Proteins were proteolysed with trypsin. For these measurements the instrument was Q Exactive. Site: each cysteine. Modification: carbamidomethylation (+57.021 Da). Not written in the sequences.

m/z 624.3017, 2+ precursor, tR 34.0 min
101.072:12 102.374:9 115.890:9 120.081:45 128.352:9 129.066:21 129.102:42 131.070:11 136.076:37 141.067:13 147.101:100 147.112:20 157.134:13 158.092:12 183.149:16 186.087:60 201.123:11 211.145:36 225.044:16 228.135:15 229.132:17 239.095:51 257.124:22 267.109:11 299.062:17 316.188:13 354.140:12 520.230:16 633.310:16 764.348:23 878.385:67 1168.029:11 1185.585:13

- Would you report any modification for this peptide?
  No, none.

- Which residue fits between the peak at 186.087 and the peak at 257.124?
  gap=71.037; residue=alanine (A); residue mass=71.037

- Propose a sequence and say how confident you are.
  AGGALNMIDEEK (confidence 99%)

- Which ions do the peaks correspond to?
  [(878.385, "y(7)"), (186.087, "b(3)"), (129.102, "y(1)-H2O"), (764.348, "y(6)"), (257.124, "b(4)"), (129.066, "b(2)"), (147.112, "y(1)"), (520.230, "y(4)"), (633.310, "y(5)"), (101.072, "a(2)"), (158.092, "a(3)")]

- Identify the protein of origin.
  Delta-aminolevulinic acid dehydratase, chloroplastic (HEMB, Q5Z8V9), residues 380 to 391.

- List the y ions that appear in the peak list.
  y1, y4, y5, y6 and y7.

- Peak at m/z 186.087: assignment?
  You are looking at b(3) at m/z 186.087, which corresponds to the first 3 residues (AGG), charge 1+.

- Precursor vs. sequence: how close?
  Computed m/z 624.3005, giving +2.0 ppm error.